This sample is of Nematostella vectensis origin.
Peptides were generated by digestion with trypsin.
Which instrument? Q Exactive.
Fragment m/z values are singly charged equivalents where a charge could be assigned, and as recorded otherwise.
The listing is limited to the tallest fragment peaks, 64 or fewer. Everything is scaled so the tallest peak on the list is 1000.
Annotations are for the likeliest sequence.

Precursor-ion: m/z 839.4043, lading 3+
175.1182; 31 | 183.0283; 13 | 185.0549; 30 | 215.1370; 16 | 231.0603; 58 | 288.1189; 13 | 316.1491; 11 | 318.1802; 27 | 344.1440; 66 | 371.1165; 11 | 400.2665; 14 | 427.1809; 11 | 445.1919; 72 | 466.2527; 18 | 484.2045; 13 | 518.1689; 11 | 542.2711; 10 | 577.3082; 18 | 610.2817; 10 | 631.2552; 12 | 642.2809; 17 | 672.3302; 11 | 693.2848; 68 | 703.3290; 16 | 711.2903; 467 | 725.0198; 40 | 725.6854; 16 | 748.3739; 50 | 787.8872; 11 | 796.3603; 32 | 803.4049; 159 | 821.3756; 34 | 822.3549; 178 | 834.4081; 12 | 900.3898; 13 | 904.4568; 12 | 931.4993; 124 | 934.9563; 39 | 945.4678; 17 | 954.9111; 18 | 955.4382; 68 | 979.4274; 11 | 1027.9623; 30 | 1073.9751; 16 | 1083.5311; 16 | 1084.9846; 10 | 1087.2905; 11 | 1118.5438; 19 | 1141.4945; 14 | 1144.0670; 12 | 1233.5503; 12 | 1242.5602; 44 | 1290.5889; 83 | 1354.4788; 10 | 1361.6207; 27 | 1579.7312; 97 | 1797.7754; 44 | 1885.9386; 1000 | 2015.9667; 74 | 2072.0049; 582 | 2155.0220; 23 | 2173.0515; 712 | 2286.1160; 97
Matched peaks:
175.1182	y1
215.1370	internal IT
231.0603	b2
288.1189	internal TGE
316.1491	a3
344.1440	b3
427.1809	b4-H2O
445.1919	b4
466.2527	y8 2+
484.2045	b5-H2O
577.3082	y5
631.2552	b6
725.0198	y19 3+
787.8872	y13 2+
803.4049	y7
931.4993	y8
934.9563	y16-NH3 2+
1290.5889	y11
1885.9386	y16
2072.0049	y18
2155.0220	y19-H2O
2173.0515	y19
2286.1160	y20
Likeliest peptide: DDITGEPLTQREDDKPETVMAR (very likely, 90%)
Calculated mass: 2515.1860 Da; Error: +2.0 ppm; Organism: Nematostella vectensis; Measured neutral mass: 2515.191 Da; Stretches of unproven order: G5-E6, P7-T9, Q10-R11, E12-D14, P16-E17, T18-A21